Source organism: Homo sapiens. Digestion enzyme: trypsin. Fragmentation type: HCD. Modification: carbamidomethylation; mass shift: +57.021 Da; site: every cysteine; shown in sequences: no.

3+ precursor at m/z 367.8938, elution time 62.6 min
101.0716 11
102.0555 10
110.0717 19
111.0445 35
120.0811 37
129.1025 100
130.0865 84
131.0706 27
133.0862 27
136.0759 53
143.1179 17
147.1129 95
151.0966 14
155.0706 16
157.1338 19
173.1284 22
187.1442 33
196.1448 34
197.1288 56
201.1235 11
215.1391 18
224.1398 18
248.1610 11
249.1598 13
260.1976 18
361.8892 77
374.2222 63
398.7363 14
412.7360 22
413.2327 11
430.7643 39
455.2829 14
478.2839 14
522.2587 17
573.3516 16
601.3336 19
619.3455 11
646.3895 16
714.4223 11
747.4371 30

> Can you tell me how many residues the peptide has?
The peptide is 9 residues long.

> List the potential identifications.
QLLTERTLK [99%]

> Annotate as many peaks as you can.
101.0716 = a1, 102.0555 = imm(E), 129.1025 = y1-H2O, 130.0865 = y1-NH3, 147.1129 = y1, 187.1442 = internal-LT-CO, 197.1288 = internal-LT-H2O, 215.1391 = internal-LT, 224.1398 = b2-H2O, 260.1976 = y2, 361.8892 = prec-H2O+++, 374.2222 = y6++, 412.7360 = b7-H2O++, 430.7643 = y7++, 478.2839 = b8++, 646.3895 = y5, 747.4371 = y6

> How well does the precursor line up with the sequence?
The error is +3.8 ppm, given a calculated m/z of 367.8924.

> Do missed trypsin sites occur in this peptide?
1 altogether: after R6.

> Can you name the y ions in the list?
y1, y2, y5, y6 and y7.